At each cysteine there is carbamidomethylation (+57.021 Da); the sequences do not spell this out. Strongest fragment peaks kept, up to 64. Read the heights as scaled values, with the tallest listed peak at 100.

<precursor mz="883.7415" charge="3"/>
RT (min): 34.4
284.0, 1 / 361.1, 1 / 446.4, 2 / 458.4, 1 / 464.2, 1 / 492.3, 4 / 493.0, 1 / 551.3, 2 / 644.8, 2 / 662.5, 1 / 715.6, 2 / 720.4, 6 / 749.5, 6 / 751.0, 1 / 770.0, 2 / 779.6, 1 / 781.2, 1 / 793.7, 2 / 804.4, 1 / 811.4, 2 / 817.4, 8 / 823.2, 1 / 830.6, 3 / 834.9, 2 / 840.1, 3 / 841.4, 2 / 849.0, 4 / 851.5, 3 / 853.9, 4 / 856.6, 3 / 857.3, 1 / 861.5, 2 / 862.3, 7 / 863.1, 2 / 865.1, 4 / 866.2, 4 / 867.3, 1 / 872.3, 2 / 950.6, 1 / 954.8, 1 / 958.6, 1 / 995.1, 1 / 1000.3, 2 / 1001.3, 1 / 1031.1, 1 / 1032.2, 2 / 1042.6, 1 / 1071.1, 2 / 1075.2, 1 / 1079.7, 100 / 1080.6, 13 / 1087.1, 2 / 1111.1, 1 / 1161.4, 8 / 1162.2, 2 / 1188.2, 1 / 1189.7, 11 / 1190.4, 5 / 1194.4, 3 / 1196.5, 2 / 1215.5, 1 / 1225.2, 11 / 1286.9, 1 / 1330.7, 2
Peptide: SLAGYPFNPCLTKEQYEEMESR - 0.99
Chemical formula: C115H173N29O39S2
Precursor error: +5.3 ppm
Backbone bonds with an ion: 6 of 21
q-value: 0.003
Observed mass: 2648.203 Da
Identified fragments: y17^2 = 1079.7, y20^2 = 1225.2, y19^2 = 1189.7, y20^3 = 817.4, y18^2 = 1161.4, b15^2 = 853.9, b5 = 492.3, y11^2 = 715.6

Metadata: The sample analysed here came from Trypanosoma brucei. Sample details: material: cell lysate; treatment: affinity pull-down with TbUMSBP2 bait; extract: high-salt eluate, SDS-PAGE gel band, tryptic digest. The peptides result from digestion with trypsin. Recorded with CID fragmentation (instrument: LTQ Orbitrap). Expect fragment mass errors of up to 0.5 m/z.